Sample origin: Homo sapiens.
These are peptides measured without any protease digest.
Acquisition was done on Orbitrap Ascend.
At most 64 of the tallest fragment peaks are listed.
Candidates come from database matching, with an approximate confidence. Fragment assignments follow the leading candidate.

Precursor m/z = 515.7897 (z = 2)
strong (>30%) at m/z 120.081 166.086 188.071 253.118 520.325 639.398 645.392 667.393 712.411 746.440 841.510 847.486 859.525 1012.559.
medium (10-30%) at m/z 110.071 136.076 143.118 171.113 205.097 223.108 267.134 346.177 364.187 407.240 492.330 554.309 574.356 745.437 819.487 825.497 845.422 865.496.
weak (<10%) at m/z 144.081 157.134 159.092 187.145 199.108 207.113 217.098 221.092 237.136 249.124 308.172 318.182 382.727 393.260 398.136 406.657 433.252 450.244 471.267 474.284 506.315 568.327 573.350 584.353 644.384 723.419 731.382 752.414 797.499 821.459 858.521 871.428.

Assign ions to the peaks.
166.09 (y(1)), 267.13 (y(2)), 364.19 (y(3)), 171.11 (b(2)), 520.33 (b(5)), 667.39 (b(6)), 382.73 (b(7)(2+)), 865.50 (b(8)), 433.25 (b(8)(2+)), 249.12 (y(2)-H2O), 346.18 (y(3)-H2O), 450.24 (y(8)-H2O(2+)), 746.44 (b(7)-H2O), 847.49 (b(8)-H2O), 143.12 (a(2)), 492.33 (a(5)), 639.40 (a(6)), 199.11 (PT internal), 237.14 (HV internal), 308.17 (GLH internal), 407.24 (GLHV internal), 110.07 (immonium H), 120.08 (immonium F)

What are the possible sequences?
IGLHVFPTF, 98%
Probably mixed in: AVLTAVLRW, 2+, precursor 514.82. Ions: 205.10 (y(1)), 474.28 (y(3)), 573.35 (y(4)), 644.38 (y(5)), 745.44 (y(6)), 858.52 (y(7))